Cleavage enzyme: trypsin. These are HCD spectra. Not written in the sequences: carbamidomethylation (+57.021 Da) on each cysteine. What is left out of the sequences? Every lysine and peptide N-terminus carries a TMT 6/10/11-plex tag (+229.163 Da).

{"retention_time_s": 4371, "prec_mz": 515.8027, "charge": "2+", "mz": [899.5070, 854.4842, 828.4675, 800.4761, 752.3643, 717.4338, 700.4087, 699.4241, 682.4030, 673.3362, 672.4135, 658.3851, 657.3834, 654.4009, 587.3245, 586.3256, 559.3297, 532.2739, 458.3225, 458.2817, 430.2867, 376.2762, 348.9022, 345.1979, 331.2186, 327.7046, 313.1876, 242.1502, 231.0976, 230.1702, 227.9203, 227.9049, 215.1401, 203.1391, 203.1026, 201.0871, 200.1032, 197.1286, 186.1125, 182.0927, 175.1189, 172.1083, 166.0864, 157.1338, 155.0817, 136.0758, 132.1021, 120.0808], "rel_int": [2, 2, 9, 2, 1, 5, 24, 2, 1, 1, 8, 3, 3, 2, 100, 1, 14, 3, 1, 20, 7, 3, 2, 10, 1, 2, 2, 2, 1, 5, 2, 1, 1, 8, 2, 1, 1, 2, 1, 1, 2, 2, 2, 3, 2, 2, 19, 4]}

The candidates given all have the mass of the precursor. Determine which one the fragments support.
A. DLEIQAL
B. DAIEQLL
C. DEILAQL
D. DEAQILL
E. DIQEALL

A: DLEIQAL.

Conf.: very strong, 98%
Labelled peaks: 132.1021 -> y1+, 172.1083 -> internal QA-CO, 200.1032 -> internal QA, 203.1391 -> y2+, 230.1702 -> cleaved tag, 242.1502 -> internal IQ, 313.1876 -> y3-H2O+, 345.1979 -> b1+, 430.2867 -> a2+, 458.2817 -> b2+, 559.3297 -> a3+, 587.3245 -> b3+, 672.4135 -> a4+, 682.4030 -> b4-H2O+, 700.4087 -> b4+, 800.4761 -> a5+, 828.4675 -> b5+, 899.5070 -> b6+